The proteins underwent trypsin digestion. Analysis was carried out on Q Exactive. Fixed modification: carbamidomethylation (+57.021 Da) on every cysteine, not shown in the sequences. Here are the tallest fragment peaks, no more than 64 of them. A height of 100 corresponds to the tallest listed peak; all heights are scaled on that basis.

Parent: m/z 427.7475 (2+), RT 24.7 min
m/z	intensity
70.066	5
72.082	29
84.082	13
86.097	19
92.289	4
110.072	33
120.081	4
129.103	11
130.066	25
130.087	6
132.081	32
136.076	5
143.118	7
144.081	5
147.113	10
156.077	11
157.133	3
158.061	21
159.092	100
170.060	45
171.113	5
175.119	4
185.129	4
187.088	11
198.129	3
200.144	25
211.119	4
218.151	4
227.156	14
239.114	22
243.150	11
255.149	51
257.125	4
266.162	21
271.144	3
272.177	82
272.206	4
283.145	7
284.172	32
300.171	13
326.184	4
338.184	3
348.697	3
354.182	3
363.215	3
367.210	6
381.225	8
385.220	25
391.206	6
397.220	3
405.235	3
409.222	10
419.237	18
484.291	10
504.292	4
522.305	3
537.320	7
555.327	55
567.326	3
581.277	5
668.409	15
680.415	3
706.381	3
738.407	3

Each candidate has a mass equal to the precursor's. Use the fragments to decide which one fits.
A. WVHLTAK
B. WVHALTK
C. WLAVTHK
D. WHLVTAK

C, WLAVTHK. Matched b and y ions stand at 3 for A, 2 for B, 7 for C and 3 for D.

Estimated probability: 0.99
Annotated peaks: 72.082 imm. V | 84.082 imm. K-17 | 86.097 imm. L/I | 110.072 imm. H | 129.103 y1-18 | 130.087 y1-17 | 143.118 internal AV-28 | 147.113 y1 | 157.133 internal LA-28 | 159.092 imm. W | 171.113 internal AV | 185.129 internal LA | 211.119 internal TH-28 | 239.114 internal TH | 266.162 y2-18 | 272.177 a2 | 284.172 y2 | 300.171 b2 | 338.184 internal VTH | 367.210 y3-18 | 385.220 y3 | 409.222 internal AVTH | 419.237 parent-17^2 | 484.291 y4 | 537.320 y5-18 | 555.327 y5 | 668.409 y6